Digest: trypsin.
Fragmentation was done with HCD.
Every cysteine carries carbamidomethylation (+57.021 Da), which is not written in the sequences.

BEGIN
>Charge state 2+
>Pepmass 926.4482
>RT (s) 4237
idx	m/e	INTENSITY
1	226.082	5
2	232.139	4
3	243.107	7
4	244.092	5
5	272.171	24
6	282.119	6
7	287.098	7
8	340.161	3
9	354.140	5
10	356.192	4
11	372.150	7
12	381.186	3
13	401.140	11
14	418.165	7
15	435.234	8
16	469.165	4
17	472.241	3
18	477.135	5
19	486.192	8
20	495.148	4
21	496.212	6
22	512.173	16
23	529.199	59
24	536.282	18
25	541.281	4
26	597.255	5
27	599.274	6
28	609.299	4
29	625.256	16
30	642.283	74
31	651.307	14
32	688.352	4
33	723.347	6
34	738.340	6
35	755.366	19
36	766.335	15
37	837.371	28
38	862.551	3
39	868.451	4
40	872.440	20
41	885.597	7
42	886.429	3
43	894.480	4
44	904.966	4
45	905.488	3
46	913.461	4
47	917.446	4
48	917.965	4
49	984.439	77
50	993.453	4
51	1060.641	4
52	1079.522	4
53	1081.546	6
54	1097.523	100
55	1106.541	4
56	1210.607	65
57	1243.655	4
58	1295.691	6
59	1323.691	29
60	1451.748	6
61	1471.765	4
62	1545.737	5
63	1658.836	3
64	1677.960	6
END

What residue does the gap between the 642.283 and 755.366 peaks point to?
Observed difference: 113.083. Matching residue: leucine or isoleucine (L/I). Residue mass: 113.084.

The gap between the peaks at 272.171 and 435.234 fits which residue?
The peaks are 163.063 apart, matching tyrosine (Y) with residue mass 163.063.

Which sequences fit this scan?
1. [Carbamyl]-NENQLIIFADDTYPR, probability 0.99

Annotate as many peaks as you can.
{"y2": 272.171, "y3": 435.234, "y4": 536.282, "y5": 651.307, "y6": 766.335, "y7": 837.371, "y8": 984.439, "y9": 1097.523, "y10": 1210.607, "y11": 1323.691, "y12": 1451.748, "b2": 287.098, "b3": 401.140, "b4": 529.199, "b5": 642.283, "b6": 755.366, "b7": 868.451, "y9-H2O": 1079.522, "b4-NH3": 512.173, "b5-NH3": 625.256, "b6-NH3": 738.340, "parent-H2O^2": 917.446, "internal EN-H2O": 226.082, "internal NQ": 243.107, "internal EN": 244.092, "internal ENQ-H2O": 354.140, "internal NQL": 356.192, "internal ENQ": 372.150}